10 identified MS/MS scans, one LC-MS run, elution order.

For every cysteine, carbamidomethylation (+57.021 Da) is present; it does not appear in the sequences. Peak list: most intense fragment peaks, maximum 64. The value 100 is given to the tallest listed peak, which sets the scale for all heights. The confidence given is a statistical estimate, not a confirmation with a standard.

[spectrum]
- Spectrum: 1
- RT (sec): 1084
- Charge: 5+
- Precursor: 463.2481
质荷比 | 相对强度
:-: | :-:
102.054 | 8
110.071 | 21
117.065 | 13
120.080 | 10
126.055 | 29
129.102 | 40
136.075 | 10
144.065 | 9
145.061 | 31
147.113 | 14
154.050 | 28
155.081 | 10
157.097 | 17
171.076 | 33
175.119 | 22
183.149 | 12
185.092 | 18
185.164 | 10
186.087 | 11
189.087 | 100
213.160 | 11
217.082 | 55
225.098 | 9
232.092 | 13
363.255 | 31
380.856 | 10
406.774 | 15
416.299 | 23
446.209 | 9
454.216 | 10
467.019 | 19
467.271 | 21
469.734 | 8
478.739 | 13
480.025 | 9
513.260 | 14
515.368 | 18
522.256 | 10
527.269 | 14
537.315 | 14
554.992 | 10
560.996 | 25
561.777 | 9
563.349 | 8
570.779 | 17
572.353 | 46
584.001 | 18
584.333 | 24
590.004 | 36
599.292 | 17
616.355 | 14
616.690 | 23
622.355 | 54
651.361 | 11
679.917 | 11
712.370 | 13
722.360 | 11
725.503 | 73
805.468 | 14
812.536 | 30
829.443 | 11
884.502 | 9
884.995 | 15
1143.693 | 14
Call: SESGSPSAGGHSKPPHSPLVLKR
Reliability: confident
Cleavages seen: 13 of 22
Order taken from the database: S1-E2, S3-G4, G9-H11, S12-K13, P14-H16, P18-L19, L21-K22
Matched peaks: 175.119 y1 | 416.299 y3 | 515.368 y4 | 725.503 y6 | 363.255 y6^2 | 812.536 y7 | 406.774 y7^2 | 1143.693 y10 | 572.353 y10^2 | 679.917 y12^2 | 805.468 y15^2 | 537.315 y15^3 | 560.996 y16^3 | 884.502 y17^2 | 590.004 y17^3 | 622.355 y18^3 | 651.361 y19^3 | 217.082 b2 | 563.349 y10-H2O^2 | 189.087 a2 | 117.065 SG-CO internal | 145.061 SG internal | 157.097 SP-CO internal | 185.092 SP internal | 185.164 LV-CO internal | 186.087 AGG internal | 213.160 LV internal | 225.098 HS internal | 232.092 SGS internal | 102.054 imm E | 110.071 imm H

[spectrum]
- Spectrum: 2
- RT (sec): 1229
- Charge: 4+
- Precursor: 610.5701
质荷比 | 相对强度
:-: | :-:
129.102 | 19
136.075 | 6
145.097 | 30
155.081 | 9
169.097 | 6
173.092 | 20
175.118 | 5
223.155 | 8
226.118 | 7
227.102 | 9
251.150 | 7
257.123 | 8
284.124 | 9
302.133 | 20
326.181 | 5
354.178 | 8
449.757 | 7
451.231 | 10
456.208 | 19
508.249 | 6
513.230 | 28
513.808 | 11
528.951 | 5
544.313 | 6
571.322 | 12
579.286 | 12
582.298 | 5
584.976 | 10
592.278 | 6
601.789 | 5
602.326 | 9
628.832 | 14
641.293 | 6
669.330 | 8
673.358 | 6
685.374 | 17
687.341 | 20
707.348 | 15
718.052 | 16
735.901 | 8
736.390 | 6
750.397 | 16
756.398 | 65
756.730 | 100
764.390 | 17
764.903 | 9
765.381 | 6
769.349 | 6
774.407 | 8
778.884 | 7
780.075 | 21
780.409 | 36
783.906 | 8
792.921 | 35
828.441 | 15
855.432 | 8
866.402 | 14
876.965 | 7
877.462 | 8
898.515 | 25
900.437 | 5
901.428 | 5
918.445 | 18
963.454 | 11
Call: TADGRVSPAGGTLDDKPKEQLQR
Reliability: confident
Cleavages seen: 15 of 22
Order taken from the database: G4-S7, P17-K18, Q20-Q22
Matched peaks: 175.118 y1 | 544.313 y4 | 673.358 y5 | 898.515 y7 | 449.757 y7^2 | 513.808 y8^2 | 571.322 y9^2 | 628.832 y10^2 | 685.374 y11^2 | 735.901 y12^2 | 792.921 y14^2 | 528.951 y14^3 | 828.441 y15^2 | 876.965 y16^2 | 584.976 y16^3 | 718.052 y20^3 | 756.398 y21^3 | 780.075 y22^3 | 173.092 b2 | 687.341 b7 | 855.432 b9 | 783.906 y14-H2O^2 | 155.081 b2-H2O | 582.298 b6-H2O | 669.330 b7-H2O | 145.097 a2 | 169.097 PA internal | 226.118 PAG internal | 456.208 DDKP internal | 756.730 y21^3 isotope | 780.409 y22^3 isotope | 877.462 y16^2 isotope

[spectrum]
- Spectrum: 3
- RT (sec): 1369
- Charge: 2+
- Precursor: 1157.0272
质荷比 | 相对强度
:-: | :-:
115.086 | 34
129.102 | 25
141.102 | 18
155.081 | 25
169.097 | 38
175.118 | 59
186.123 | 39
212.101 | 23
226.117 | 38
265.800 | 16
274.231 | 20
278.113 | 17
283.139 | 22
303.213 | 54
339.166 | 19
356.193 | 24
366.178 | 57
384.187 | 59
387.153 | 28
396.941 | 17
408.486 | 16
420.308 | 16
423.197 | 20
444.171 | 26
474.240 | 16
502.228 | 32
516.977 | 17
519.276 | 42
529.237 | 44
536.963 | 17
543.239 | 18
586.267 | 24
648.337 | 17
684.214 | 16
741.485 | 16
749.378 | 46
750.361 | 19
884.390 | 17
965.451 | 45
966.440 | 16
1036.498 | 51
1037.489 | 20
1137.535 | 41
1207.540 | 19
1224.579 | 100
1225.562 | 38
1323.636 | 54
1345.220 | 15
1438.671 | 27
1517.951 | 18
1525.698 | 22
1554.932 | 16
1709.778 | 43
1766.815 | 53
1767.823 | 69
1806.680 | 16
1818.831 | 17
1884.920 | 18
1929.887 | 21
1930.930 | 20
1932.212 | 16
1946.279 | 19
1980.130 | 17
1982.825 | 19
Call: TGGPAYGPSSDVSTASETESEKR
Reliability: confident
Cleavages seen: 14 of 22
Order taken from the database: T1-A5, P8-S9, S16-E17, E19-E21
Matched peaks: 175.118 y1 | 303.213 y2 | 648.337 y5 | 749.378 y6 | 965.451 y8 | 1036.498 y9 | 1137.535 y10 | 1224.579 y11 | 1323.636 y12 | 1438.671 y13 | 1525.698 y14 | 1709.778 y16 | 1766.815 y17 | 1929.887 y18 | 384.187 b5 | 1207.540 y11-NH3 | 366.178 b5-H2O | 529.237 b6-H2O | 586.267 b7-H2O | 356.193 a5 | 141.102 PA-CO internal | 155.081 GP internal | 169.097 PA internal | 212.101 GGP internal | 226.117 GPA internal | 283.139 GGPA internal | 387.153 PSSD internal | 1767.823 y17 isotope

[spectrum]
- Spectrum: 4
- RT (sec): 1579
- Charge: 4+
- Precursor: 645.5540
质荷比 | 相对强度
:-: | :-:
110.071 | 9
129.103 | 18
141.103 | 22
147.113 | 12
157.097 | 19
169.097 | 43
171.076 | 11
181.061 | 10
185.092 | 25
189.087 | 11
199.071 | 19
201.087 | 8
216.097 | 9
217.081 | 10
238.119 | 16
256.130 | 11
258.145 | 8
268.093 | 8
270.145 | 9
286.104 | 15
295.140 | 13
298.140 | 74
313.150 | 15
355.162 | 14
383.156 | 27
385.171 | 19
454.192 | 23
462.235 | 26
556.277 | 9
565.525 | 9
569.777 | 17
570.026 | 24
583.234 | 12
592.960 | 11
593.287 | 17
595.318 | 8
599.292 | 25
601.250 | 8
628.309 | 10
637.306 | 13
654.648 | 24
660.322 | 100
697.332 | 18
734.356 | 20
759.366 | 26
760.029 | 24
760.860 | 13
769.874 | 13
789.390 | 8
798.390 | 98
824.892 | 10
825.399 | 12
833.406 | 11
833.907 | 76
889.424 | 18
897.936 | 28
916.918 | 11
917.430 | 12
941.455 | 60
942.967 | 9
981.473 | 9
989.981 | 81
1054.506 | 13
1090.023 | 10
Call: ESSPAEPSQAGAYDRLSPHHWEK
Reliability: confident
Cleavages seen: 16 of 22
Order taken from the database: E1-S2, Y13-D14, R15-S17, P18-H19, W21-E22
Matched peaks: 147.113 y1 | 462.235 y3 | 599.292 y4 | 833.406 y6 | 595.318 y9^2 | 734.356 y11^2 | 769.874 y12^2 | 798.390 y13^2 | 833.907 y14^2 | 556.277 y14^3 | 897.936 y15^2 | 941.455 y16^2 | 989.981 y17^2 | 660.322 y17^3 | 1054.506 y18^2 | 1090.023 y19^2 | 759.366 y20^3 | 569.777 y20^4 | 217.081 b2 | 601.250 b6 | 129.103 y1-H2O | 258.145 y2-H2O | 789.390 y13-H2O^2 | 824.892 y14-H2O^2 | 825.399 y14-NH3^2 | 889.424 y15-NH3^2 | 981.473 y17-NH3^2 | 199.071 b2-H2O | 286.104 b3-H2O | 383.156 b4-H2O | 454.192 b5-H2O | 583.234 b6-H2O | 189.087 a2 | 141.103 PA-CO internal | 157.097 SP-CO internal | 169.097 PA internal | 185.092 SP internal | 201.087 AE internal | 216.097 SQ internal | 238.119 SPA-H2O internal | 256.130 SPA internal | 295.140 PSQ-H2O internal | 298.140 PAE internal | 313.150 PSQ internal | 385.171 SPAE internal | 110.071 imm H | 570.026 y20^4 isotope

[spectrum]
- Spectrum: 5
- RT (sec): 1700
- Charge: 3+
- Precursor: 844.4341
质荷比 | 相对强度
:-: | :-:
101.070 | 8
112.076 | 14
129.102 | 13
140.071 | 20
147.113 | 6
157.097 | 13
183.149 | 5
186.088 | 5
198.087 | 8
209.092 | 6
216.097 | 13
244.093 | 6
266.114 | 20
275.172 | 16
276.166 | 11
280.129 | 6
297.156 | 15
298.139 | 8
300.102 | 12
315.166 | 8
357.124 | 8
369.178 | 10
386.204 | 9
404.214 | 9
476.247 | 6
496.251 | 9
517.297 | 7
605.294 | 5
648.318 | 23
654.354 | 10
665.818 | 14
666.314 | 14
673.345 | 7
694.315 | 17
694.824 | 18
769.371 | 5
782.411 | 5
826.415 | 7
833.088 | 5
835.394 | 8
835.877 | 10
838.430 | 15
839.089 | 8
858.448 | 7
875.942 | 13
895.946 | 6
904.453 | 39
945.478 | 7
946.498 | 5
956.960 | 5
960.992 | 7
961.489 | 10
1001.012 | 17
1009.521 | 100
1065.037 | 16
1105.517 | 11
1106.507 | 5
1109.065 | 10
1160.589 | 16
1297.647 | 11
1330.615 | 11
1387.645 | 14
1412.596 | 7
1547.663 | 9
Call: QSVAQPLGPENLHGEQKIEAETR
Reliability: confident
Cleavages seen: 12 of 22
Order taken from the database: Q1-S2, P9-L12, G14-I18, A20-E21, T22-R23
Matched peaks: 276.166 y2 | 476.247 y4 | 605.294 y5 | 1160.589 y10 | 1297.647 y11 | 875.942 y15^2 | 904.453 y16^2 | 960.992 y17^2 | 1009.521 y18^2 | 1109.065 y20^2 | 216.097 b2 | 315.166 b3 | 386.204 b4 | 895.946 y16-NH3^2 | 1001.012 y18-NH3^2 | 1065.037 y19-NH3^2 | 198.087 b2-H2O | 297.156 b3-H2O | 298.139 b3-NH3 | 369.178 b4-NH3 | 496.251 b5-H2O | 101.070 a1 | 838.430 p-H2O^3 | 244.093 EN internal | 961.489 y17^2 isotope

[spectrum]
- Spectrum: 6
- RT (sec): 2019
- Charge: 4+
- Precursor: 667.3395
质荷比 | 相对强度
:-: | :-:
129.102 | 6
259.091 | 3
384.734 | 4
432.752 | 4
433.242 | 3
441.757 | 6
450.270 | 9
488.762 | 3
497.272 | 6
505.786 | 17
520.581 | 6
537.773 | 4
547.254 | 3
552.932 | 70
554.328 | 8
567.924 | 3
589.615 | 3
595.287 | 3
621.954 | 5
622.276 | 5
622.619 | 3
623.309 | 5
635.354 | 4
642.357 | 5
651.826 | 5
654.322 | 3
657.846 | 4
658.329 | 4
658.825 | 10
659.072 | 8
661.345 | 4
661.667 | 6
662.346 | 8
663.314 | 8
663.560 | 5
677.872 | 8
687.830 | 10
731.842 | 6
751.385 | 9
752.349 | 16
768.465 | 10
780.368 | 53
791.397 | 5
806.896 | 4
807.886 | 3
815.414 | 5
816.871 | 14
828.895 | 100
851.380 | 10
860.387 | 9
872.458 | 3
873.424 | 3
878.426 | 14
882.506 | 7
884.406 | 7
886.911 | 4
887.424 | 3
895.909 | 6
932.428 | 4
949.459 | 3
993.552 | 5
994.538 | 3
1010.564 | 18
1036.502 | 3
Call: KPLSQLTNQPPCLDSSQHEAFIR
Reliability: fairly confident
Cleavages seen: 10 of 22
Order taken from the database: K1-Q5, L6-T7, S15-H18, E19-R23
Matched peaks: 635.354 y5 | 537.773 y9^2 | 595.287 y10^2 | 651.826 y11^2 | 731.842 y12^2 | 780.368 y13^2 | 520.581 y13^3 | 828.895 y14^2 | 552.932 y14^3 | 554.328 b5 | 768.465 b7 | 384.734 b7^2 | 882.506 b8 | 441.757 b8^2 | 1010.564 b9 | 505.786 b9^2 | 884.406 y15-NH3^2 | 432.752 b8-H2O^2 | 433.242 b8-NH3^2 | 497.272 b9-NH3^2

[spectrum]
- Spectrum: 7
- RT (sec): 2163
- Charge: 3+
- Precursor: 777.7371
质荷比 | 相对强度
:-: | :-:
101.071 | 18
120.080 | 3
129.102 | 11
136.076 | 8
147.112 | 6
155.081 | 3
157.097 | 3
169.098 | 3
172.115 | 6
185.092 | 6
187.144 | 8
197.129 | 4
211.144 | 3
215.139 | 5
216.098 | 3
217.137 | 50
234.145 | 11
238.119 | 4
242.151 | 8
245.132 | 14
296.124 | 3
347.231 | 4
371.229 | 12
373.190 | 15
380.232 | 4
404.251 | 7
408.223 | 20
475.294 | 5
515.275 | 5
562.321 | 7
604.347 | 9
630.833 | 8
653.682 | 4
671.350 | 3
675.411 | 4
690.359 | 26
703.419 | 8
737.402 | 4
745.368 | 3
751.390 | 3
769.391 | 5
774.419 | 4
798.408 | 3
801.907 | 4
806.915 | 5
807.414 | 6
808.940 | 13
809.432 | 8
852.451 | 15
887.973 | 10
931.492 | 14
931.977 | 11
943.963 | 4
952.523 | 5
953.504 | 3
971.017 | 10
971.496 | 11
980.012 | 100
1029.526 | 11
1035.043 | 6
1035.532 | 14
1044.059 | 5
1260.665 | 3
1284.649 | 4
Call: MIQPSASGSLVGRENELSAGLSK
Reliability: confident
Cleavages seen: 14 of 22
Order taken from the database: M1-I2, G8-V11, G12-E16
Matched peaks: 147.112 y1 | 234.145 y2 | 347.231 y3 | 404.251 y4 | 475.294 y5 | 562.321 y6 | 675.411 y7 | 1260.665 y12 | 630.833 y12^2 | 808.940 y16^2 | 852.451 y17^2 | 887.973 y18^2 | 931.492 y19^2 | 980.012 y20^2 | 653.682 y20^3 | 1044.059 y21^2 | 245.132 b2 | 373.190 b3 | 129.102 y1-H2O | 1029.526 y10-H2O | 671.350 y13-H2O^2 | 971.017 y20-H2O^2 | 971.496 y20-NH3^2 | 1035.043 y21-H2O^2 | 1035.532 y21-NH3^2 | 217.137 a2 | 157.097 VG internal | 185.092 PS internal | 216.098 ASG internal | 242.151 IQ internal | 101.071 imm Q

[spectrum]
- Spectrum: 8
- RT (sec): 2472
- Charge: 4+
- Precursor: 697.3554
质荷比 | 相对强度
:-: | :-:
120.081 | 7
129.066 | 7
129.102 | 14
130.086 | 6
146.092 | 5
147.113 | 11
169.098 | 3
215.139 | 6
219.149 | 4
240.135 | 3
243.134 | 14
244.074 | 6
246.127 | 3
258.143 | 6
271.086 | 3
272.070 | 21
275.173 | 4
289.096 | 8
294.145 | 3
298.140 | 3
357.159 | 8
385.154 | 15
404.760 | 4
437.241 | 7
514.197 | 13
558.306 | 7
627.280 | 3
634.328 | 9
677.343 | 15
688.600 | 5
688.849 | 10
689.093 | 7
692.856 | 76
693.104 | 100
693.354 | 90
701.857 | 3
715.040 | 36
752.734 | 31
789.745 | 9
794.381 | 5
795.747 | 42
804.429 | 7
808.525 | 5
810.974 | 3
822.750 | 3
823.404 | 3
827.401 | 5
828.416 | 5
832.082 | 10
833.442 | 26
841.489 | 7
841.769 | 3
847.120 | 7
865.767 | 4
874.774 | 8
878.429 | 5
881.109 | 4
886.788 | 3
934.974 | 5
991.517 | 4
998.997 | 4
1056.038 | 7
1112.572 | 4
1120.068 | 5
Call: QCIEIIENRVESAEIEEREALQK
Reliability: confident
Cleavages seen: 12 of 22
Order taken from the database: N8-E11, S12-E14, I15-E16, E17-L21
Matched peaks: 147.113 y1 | 275.173 y2 | 437.241 y7^2 | 558.306 y9^2 | 701.857 y12^2 | 634.328 y16^3 | 677.343 y17^3 | 715.040 y18^3 | 752.734 y19^3 | 795.747 y20^3 | 833.442 y21^3 | 886.788 y22^3 | 289.096 b2 | 692.856 b11^2 | 129.102 y1-H2O | 130.086 y1-NH3 | 258.143 y2-NH3 | 693.354 y12-NH3^2 | 271.086 b2-H2O | 272.070 b2-NH3 | 385.154 b3-NH3 | 514.197 b4-NH3 | 627.280 b5-NH3 | 827.401 b14-H2O^2 | 693.104 p-NH3^4 | 215.139 IE-CO internal | 243.134 IE internal

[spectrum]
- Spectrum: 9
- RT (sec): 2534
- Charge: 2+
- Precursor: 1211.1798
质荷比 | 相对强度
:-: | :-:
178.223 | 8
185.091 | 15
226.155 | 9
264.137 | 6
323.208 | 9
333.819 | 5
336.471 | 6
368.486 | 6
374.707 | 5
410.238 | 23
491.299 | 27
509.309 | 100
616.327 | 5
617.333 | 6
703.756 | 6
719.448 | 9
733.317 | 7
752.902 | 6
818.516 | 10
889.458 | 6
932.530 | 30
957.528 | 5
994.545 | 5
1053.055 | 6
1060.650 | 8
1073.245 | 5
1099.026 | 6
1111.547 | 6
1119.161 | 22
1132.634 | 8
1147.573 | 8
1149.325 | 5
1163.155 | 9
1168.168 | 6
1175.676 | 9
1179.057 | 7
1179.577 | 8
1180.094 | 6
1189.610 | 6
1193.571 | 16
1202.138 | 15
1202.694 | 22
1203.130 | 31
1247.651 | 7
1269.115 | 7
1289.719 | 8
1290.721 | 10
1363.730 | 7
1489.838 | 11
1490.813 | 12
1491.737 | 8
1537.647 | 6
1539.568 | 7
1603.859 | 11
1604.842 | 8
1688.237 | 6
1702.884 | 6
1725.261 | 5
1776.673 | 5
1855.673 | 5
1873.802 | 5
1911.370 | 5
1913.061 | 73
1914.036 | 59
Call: SPPKVPIVIQDDSLPAGPPPQIR
Reliability: fairly confident
Cleavages seen: 8 of 22
Order taken from the database: S1-P2, P3-K4, P6-I7, I9-D11, S13-L14, P15-R23
Matched peaks: 932.530 y9 | 1132.634 y11 | 1247.651 y12 | 1603.859 y15 | 1702.884 y16 | 1913.061 y18 | 185.091 b2 | 410.238 b4 | 509.309 b5 | 719.448 b7 | 818.516 b8 | 1289.719 b12 | 1489.838 b14 | 264.137 b3-H2O | 491.299 b5-H2O | 994.545 b20-H2O^2 | 226.155 PK internal | 323.208 PPK internal | 1290.721 b12 isotope

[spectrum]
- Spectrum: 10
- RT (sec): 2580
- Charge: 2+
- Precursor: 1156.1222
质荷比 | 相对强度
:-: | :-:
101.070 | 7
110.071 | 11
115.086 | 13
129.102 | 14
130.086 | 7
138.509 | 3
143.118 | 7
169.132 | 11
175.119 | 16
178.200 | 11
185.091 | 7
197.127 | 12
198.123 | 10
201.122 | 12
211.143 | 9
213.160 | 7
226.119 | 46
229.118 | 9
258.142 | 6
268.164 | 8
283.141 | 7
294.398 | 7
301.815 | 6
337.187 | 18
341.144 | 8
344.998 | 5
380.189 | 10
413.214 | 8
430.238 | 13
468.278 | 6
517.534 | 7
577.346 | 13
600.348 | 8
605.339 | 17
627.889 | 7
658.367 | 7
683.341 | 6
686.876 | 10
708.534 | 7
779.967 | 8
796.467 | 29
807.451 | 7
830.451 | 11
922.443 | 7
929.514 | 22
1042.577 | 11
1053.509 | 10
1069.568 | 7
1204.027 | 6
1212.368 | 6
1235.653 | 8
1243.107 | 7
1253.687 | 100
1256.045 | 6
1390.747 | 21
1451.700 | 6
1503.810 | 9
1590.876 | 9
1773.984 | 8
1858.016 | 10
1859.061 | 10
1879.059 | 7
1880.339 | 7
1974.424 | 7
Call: DIPQPGLSLHPSSSVPVGLPTGR
Reliability: fairly confident
Cleavages seen: 10 of 22
Order taken from the database: D1-I2, P3-Q4, P5-L7, P11-V15, P16-V17, G18-L19, P20-G22
Matched peaks: 175.119 y1 | 430.238 y4 | 600.348 y6 | 796.467 y8 | 1253.687 y13 | 1390.747 y14 | 1503.810 y15 | 1590.876 y16 | 1858.016 y19 | 929.514 y19^2 | 229.118 b2 | 413.214 y4-NH3 | 686.876 y14-H2O^2 | 201.122 a2 | 169.132 VP-CO internal | 185.091 PS internal | 197.127 VP internal | 198.123 PQ-CO internal | 211.143 IP internal | 226.119 PQ internal | 258.142 GLS internal | 268.164 PGL internal | 283.141 QPG internal | 468.278 PGLSL internal | 605.339 PGLSLH internal | 101.070 imm Q | 110.071 imm H

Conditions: Recorded for this sample: run type: standard. Fragmentation used: HCD. Material: synthetic peptides.